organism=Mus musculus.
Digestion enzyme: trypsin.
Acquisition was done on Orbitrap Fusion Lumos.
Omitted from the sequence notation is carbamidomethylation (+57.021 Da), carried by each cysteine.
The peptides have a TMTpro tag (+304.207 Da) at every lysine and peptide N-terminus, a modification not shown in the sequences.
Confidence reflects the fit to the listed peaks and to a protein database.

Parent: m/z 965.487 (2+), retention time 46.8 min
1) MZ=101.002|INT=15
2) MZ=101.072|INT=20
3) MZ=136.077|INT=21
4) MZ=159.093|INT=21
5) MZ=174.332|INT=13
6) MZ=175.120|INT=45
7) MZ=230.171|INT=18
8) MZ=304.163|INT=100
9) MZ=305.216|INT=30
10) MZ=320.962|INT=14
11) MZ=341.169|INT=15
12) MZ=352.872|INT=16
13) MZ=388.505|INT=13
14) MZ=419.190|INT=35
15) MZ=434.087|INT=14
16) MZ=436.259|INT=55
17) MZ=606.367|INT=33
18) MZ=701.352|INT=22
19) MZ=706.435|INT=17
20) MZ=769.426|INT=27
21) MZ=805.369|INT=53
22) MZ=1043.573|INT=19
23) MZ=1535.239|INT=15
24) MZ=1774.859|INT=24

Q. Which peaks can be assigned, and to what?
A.
  175.120 y1
  304.163 y2
  419.190 y3
  805.369 y7
  436.259 b1
  606.367 b3
  769.426 b4
  101.072 Q immonium
  136.077 Y immonium
  305.216 tag ion

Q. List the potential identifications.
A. MVAYLQDSALDDER
Chance of being right: 0.99
Could also be: none close